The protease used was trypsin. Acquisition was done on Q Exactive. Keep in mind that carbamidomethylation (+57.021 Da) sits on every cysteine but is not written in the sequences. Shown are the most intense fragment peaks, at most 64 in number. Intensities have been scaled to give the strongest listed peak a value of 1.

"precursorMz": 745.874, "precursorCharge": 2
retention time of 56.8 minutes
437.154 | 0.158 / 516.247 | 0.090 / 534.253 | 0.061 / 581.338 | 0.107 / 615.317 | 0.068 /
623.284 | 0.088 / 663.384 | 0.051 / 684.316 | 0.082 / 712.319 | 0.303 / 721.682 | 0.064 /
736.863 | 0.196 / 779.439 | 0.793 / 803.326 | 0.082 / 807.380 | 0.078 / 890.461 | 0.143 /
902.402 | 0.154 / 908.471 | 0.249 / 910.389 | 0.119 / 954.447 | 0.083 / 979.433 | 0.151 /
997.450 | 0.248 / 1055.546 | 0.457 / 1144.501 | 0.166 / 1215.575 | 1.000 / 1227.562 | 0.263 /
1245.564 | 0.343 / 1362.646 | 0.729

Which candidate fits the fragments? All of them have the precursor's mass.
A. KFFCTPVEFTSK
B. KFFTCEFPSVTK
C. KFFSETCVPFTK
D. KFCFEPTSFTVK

Option D. Ion types: b and y; matched: 4 for A, 4 for B, 2 for C and 11 for D.

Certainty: confident
Peaks accounted for:
581.338,y5
623.284,b10++
684.316,a5
712.319,b5
736.863,prec-H2O++
779.439,y7
890.461,y8-H2O
908.471,y8
979.433,b8-H2O
997.450,b8
1055.546,y9
1144.501,b9
1215.575,y10
1227.562,b10-H2O
1245.564,b10
1362.646,y11